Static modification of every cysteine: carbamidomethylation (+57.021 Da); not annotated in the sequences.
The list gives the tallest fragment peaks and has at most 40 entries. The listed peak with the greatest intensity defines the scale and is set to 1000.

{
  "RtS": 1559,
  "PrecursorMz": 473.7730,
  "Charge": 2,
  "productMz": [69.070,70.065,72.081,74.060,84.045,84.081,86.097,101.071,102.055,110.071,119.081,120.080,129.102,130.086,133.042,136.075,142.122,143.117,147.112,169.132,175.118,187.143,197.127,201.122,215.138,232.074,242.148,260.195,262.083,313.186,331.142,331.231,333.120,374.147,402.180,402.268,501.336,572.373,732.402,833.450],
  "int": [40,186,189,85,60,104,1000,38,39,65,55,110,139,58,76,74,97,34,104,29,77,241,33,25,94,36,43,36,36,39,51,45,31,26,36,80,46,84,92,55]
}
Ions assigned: y1 = 147.112, y2 = 260.195, y3 = 331.231, y4 = 402.268, y5 = 501.336, y6 = 572.373, y7 = 732.402, y8 = 833.450, b2 = 215.138, y1-18 = 129.102, y1-17 = 130.086, b2-18 = 197.127, a2 = 187.143, CA internal = 232.074, AVA internal = 242.148, TC internal = 262.083, AVAA internal = 313.186, CAV internal = 331.142, TCA internal = 333.120, CAVA internal = 402.180, Imm-V = 72.081, Imm-T = 74.060, Imm-K-17 = 84.081, Imm-L/I = 86.097, Imm-C(cam) = 133.042
What it could be: {"ITCAVAAIK": "99%"}
Modified residues: only the fixed ones; Chemical formula: C41H75N11O12S; Monoisotopic mass: 945.5317 Da; Mass error: -0.3 ppm; Matched intensity: 75%; Bond coverage: 8 of 8; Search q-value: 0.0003; Protein: GDP-mannose 4,6-dehydratase (PTTT1_LOCUS26943, A0A8J9T515); Species: Phaeodactylum tricornutum; Measured neutral mass: 945.531 Da

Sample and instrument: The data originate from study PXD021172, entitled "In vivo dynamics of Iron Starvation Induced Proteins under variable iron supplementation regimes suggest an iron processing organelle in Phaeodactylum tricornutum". Sample: Phaeodactylum tricornutum. Sample details: material: cells. Digestion enzyme: trypsin. Acquired on Q Exactive Plus.